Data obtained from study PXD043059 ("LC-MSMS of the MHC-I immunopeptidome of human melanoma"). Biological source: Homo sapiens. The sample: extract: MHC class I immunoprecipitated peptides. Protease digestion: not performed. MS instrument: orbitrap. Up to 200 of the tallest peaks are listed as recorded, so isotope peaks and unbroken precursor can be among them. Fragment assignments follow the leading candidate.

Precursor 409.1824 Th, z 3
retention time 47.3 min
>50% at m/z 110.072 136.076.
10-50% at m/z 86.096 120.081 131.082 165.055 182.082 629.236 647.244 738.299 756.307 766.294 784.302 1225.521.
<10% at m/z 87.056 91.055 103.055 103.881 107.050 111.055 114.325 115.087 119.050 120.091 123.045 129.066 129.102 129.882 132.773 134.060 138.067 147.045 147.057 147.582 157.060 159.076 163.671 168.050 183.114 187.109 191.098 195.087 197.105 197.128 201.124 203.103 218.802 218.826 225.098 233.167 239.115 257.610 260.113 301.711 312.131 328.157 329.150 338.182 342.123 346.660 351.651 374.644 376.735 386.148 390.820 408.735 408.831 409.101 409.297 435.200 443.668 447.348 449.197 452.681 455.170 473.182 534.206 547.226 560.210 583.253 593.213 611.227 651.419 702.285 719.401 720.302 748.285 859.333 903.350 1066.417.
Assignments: [(136.076, "Imm-Y"), (110.072, "Imm-H"), (784.302, "b7"), (120.081, "Imm-F"), (182.082, "y1"), (86.096, "Imm-L/I"), (756.307, "a7"), (1225.521, "precursor"), (766.294, "b7-H2O"), (629.236, "b6-H2O"), (647.244, "b6"), (720.302, "b7-CH4SO"), (239.115, "b2"), (225.098, "int. SH"), (338.182, "int. SHL"), (111.055, "b2-H2O^2"), (386.148, "b3"), (449.197, "b8^2"), (329.150, "y2"), (455.170, "b4-H2O"), (197.105, "int. SH-CO"), (473.182, "b4"), (560.210, "b5"), (312.131, "int. SSH")]
Peptide: HTM(ox)SSSHLFY
Est. probability: 99%
Next best: -
Mods: oxidation on M3; Formula: C54H76N14O17S; Theoretical neutral mass: 1224.5234 Da; Precursor mass error: +1.6 ppm; Protein: Insulin-like growth factor 1 (IGF1, P05019); Protein positions: 25-34; Protein's organism: Homo sapiens